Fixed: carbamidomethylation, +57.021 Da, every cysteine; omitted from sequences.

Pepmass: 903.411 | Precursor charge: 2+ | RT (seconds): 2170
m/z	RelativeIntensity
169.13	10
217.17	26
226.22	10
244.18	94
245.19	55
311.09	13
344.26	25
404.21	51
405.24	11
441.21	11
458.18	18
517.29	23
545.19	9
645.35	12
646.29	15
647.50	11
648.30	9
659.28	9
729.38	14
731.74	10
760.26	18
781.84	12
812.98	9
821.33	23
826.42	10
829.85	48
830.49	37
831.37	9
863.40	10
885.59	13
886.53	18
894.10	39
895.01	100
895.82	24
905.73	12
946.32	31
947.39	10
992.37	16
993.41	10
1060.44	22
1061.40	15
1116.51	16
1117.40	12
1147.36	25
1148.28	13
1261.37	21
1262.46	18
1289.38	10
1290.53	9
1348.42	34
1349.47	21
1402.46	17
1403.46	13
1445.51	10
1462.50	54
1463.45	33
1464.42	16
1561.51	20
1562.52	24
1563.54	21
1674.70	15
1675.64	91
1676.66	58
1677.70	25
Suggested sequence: FPVNSNSNGENELCPK (confident)
Monoisotopic mass: 1804.8050 Da | Residues whose order the peaks leave open: G9-E10, P15-K16
Explained peaks:
a2	217.17
y2-H2O	226.22
y2	244.18
b3	344.26
y3	404.21
y3 13C	405.24
b4-NH3	441.21
b4	458.18
y4	517.29
b5	545.19
y5	646.29
b6	659.28
b7-NH3	729.38
y13²⁺	731.74
y6	760.26
y15²⁺	829.85
precursor-H2O²⁺	894.10
y8	946.32
y8 13C	947.39
y9	1060.44
y9 13C	1061.40
y10	1147.36
y10 13C	1148.28
y11	1261.37
y11 13C	1262.46
b12	1289.38
b12 13C	1290.53
y12	1348.42
y12 13C	1349.47
b13	1402.46
b13 13C	1403.46
y13-NH3	1445.51
y13	1462.50
y13 13C	1463.45
y14	1561.51
b14	1562.52
b14 13C	1563.54

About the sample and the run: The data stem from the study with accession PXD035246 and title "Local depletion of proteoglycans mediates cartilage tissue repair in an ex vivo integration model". The sample was prepared from Sus scrofa domesticus. Experimental condition: material: articular cartilage explant; medium: SILAC DMEM with 10% dialyzed FBS, heavy arginine and lysine. Cleaved with trypsin. Acquired on Orbitrap Fusion Lumos with HCD. Expect fragment mass errors of up to 0.5 m/z.